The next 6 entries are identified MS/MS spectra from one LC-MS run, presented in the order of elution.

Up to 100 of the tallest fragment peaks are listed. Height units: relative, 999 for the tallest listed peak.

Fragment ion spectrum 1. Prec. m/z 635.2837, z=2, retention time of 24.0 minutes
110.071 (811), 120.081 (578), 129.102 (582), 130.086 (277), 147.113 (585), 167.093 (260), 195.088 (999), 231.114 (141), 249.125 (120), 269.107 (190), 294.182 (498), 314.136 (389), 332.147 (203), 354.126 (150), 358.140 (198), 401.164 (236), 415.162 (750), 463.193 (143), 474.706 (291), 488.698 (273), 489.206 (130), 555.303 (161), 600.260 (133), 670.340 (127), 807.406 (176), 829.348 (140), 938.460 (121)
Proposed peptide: HGHMHN(deam)NFFK 85%; or HGHMHNN(deam)FFK 10%
Localization is not certain.
Annotated peaks, taking the likeliest candidate:
110.071	H immonium
120.081	F immonium
129.102	y1-H2O
130.086	y1-NH3
147.113	y1
167.093	a2
195.088	b2
269.107	int HM
294.182	y2
314.136	b3-H2O
332.147	b3
358.140	b6++
415.162	b7++
463.193	b4
488.698	b8++

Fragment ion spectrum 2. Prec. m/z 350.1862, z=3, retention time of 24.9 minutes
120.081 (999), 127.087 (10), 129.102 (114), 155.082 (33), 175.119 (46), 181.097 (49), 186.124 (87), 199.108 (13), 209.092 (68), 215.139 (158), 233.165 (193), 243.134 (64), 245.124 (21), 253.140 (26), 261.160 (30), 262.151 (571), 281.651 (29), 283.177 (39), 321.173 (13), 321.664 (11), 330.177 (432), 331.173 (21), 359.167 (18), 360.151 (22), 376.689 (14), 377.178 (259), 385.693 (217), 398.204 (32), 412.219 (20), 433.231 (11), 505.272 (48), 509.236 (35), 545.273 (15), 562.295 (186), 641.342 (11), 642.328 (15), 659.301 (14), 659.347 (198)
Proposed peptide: FLEPGKN(deam)SR 99%
Annotated peaks:
120.081	F immonium
127.087	int PG-CO
155.082	int PG
175.119	y1
186.124	int GK
215.139	int LE-CO
233.165	a2
243.134	int LE
245.124	y2-NH3
253.140	y4++
261.160	b2
262.151	y2
281.651	y5++
283.177	int PGK
321.173	y6-H2O++
321.664	y6-NH3++
330.177	y6++
359.167	y3-H2O
360.151	y3-NH3
377.178	y3
385.693	b7-NH3++
398.204	int PGKN(deam)
412.219	int EPGK
505.272	y4
545.273	y5-NH3
562.295	y5
641.342	y6-H2O
659.347	y6

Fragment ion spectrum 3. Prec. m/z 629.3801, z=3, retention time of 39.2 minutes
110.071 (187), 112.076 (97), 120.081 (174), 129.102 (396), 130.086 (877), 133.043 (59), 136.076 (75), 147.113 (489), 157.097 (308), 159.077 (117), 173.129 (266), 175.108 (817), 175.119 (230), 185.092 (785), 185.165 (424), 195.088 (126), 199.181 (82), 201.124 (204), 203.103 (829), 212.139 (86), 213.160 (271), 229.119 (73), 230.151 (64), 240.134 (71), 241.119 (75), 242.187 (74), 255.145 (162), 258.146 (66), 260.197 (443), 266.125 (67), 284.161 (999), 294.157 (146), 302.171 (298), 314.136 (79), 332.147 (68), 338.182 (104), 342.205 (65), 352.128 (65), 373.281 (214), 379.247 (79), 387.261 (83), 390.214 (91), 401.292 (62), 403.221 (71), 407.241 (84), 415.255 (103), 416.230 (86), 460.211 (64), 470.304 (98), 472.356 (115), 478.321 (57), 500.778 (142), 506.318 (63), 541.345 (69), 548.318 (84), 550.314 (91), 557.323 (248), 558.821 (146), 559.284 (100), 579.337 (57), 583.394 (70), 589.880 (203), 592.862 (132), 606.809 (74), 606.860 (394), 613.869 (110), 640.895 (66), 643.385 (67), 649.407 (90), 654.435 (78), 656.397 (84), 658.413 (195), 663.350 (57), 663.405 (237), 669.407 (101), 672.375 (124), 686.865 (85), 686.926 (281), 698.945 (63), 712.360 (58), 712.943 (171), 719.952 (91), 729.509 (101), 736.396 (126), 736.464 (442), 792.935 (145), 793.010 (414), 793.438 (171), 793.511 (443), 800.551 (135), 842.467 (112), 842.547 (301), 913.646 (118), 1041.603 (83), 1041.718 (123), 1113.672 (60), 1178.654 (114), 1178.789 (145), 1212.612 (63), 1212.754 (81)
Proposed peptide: TTVIVGHHQLAKEVLIK 99%
Annotated peaks:
110.071	H immonium
129.102	y1-H2O
130.086	y1-NH3
147.113	y1
175.108	a2
185.092	b2-H2O
203.103	b2
242.187	y2-H2O
260.197	y2
284.161	b3-H2O
294.157	int VGH
302.171	b3
332.147	int GHH
342.205	int EVL
373.281	y3
387.261	a4
407.241	int IVGH
415.255	b4

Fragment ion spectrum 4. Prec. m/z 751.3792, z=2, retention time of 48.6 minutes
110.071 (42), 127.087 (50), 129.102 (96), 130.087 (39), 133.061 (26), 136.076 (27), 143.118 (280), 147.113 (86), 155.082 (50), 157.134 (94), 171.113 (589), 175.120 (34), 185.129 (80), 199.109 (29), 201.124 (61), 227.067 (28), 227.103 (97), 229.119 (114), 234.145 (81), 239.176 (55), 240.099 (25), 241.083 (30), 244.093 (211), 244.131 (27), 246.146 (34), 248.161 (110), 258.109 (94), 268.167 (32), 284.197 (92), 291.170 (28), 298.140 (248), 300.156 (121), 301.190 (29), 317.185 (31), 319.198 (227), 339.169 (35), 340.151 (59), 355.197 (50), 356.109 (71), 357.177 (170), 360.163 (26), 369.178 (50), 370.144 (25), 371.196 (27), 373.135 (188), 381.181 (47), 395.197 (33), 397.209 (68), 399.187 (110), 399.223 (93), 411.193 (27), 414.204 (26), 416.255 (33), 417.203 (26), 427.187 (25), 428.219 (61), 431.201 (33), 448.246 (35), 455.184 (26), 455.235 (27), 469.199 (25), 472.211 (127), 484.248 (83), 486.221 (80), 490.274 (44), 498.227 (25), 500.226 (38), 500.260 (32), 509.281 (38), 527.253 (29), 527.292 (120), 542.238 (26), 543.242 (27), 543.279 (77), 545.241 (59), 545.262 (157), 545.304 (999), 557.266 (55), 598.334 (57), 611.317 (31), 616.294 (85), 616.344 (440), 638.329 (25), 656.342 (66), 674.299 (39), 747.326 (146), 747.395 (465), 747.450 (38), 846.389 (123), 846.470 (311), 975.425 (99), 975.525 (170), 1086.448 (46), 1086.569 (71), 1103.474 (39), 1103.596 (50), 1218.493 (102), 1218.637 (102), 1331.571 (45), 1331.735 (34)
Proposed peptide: VALN(deam)QEVMAPEATK 98%
Annotated peaks:
129.102	y1-H2O
130.087	y1-NH3
143.118	a2
147.113	y1
171.113	b2
248.161	y2
284.197	b3
298.140	int APE
300.156	int ALN(deam)
301.190	y3-H2O
319.198	y3
357.177	int LN(deam)Q
369.178	int APEA
373.135	int N(deam)QE
399.187	int PEAT
399.223	b4
448.246	y4
486.221	int LN(deam)QE

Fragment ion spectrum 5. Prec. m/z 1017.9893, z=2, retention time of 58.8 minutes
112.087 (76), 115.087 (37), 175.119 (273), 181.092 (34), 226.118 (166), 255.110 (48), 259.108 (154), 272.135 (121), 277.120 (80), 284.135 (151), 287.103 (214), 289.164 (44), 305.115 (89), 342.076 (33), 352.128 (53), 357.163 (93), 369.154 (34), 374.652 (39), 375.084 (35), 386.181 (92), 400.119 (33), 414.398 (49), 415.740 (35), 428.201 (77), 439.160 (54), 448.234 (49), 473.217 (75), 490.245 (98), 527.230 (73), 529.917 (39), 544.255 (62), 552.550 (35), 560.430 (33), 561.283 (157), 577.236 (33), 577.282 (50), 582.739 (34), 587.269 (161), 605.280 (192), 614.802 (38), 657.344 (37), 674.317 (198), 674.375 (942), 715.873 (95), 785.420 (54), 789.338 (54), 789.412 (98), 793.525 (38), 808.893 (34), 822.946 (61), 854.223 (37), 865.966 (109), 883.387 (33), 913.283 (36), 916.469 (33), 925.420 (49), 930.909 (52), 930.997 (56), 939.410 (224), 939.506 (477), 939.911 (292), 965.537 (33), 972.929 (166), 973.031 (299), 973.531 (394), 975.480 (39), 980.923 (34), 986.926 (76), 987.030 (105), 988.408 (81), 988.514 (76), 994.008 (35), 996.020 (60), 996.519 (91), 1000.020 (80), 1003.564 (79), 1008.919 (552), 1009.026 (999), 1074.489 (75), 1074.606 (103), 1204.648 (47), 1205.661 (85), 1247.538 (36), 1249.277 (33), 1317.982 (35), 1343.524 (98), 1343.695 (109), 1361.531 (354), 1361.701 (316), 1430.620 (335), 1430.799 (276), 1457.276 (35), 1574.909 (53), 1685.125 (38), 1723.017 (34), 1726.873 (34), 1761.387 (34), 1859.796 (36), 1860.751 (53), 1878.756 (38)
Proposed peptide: (ac)-DFSGRPQMATLDIASNNR 90%
Annotated peaks:
112.087	R-NH3 immonium
175.119	y1
272.135	y2-NH3
277.120	a2
287.103	b2-H2O
289.164	y2
305.115	b2
386.181	y3-NH3
473.217	y4-NH3
490.245	y4
544.255	y5-NH3
561.283	y5
587.269	b5-H2O
605.280	b5
614.802	b11-H2O++
657.344	y6-NH3
674.375	y6
715.873	y13++

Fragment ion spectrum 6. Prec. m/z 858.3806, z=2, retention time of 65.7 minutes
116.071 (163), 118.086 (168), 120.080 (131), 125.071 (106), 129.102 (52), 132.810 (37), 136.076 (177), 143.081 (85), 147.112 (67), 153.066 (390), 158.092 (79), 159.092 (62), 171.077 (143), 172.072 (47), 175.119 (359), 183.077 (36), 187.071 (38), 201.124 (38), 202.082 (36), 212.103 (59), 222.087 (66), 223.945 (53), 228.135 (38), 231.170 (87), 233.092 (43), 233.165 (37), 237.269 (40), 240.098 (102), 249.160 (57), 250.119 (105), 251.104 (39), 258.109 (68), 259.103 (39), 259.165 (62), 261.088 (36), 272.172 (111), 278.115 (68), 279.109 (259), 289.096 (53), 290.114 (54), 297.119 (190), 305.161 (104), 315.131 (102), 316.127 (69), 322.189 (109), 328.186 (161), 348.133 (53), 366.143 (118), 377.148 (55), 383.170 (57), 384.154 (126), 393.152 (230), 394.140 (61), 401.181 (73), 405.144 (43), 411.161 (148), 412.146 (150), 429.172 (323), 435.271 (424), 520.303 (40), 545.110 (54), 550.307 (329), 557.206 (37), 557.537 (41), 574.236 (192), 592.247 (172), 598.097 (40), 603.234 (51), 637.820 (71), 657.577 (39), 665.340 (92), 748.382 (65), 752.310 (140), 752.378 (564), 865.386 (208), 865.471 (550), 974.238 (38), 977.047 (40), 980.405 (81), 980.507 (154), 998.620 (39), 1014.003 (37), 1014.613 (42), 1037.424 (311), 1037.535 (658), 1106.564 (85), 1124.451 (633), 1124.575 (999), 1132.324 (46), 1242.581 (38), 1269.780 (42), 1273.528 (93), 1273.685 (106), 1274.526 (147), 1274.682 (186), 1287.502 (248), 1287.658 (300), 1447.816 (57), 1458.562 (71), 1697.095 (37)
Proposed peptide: (ac)-AGSGNYSGDISDDLFR 99%
Annotated peaks:
120.080	F immonium
136.076	Y immonium
143.081	a2
153.066	b2-H2O
158.092	y1-NH3
171.077	b2
175.119	y1
202.082	int GSG
240.098	b3-H2O
258.109	b3
259.103	int SGN
297.119	b4-H2O
305.161	y2-NH3
315.131	b4
316.127	int GSGN
322.189	y2
401.181	a5
411.161	b5-H2O
412.146	b5-NH3
429.172	b5
435.271	y3
550.307	y4

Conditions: Sample origin: Homo sapiens. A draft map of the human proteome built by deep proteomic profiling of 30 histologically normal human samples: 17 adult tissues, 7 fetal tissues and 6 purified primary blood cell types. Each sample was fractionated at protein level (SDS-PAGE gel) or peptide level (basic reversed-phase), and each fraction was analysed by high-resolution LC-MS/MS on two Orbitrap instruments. Cleavage enzyme: trypsin. Spectra were acquired by HCD fragmentation.